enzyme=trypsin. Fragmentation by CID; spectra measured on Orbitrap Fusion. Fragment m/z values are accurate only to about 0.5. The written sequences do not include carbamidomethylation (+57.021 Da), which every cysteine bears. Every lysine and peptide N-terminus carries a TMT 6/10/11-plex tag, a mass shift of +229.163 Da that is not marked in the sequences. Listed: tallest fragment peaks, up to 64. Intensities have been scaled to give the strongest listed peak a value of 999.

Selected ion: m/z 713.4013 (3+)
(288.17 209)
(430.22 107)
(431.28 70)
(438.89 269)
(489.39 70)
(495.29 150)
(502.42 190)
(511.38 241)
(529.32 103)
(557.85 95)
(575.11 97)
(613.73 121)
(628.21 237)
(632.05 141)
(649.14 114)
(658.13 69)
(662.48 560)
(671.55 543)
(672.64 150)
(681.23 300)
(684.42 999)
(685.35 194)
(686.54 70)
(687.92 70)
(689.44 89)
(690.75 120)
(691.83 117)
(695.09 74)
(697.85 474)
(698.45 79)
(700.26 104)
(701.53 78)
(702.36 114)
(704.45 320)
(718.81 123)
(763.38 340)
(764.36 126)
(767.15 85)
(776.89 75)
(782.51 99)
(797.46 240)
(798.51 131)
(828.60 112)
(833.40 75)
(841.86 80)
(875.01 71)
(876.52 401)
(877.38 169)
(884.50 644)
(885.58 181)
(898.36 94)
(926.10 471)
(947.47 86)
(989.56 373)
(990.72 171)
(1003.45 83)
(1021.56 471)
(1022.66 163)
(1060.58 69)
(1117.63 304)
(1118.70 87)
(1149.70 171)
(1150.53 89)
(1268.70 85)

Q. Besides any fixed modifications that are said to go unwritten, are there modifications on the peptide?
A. No, none.

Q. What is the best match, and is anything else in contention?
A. GTFGGNIIQHSIPAVELR, 99%

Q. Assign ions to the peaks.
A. 288.17 y2 | 684.42 y6 | 797.46 y7 | 884.50 y8 | 1021.56 y9 | 511.38 y9^2 | 1149.70 y10 | 632.05 y11^2 | 763.38 b6 | 876.52 b7 | 438.89 b7^2 | 989.56 b8 | 1117.63 b9 | 628.21 b10^2 | 671.55 b11^2 | 776.89 b13^2 | 926.10 b16^2 | 502.42 y9-H2O^2 | 662.48 b11-H2O^2 | 685.35 y6+i | 764.36 b6+i | 798.51 y7+i | 877.38 b7+i | 885.58 y8+i | 990.72 b8+i | 1022.66 y9+i | 1118.70 b9+i | 1150.53 y10+i

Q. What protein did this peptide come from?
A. Transcription initiation factor TFIID subunit 1 (TAF1, P21675), residues 603 to 620.

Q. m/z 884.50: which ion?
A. That peak, m/z 884.50, is y8: the last 8 residues (SIPAVELR), charge 1+.

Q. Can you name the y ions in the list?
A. y2, y6, y7, y8, y9, y10 and y11.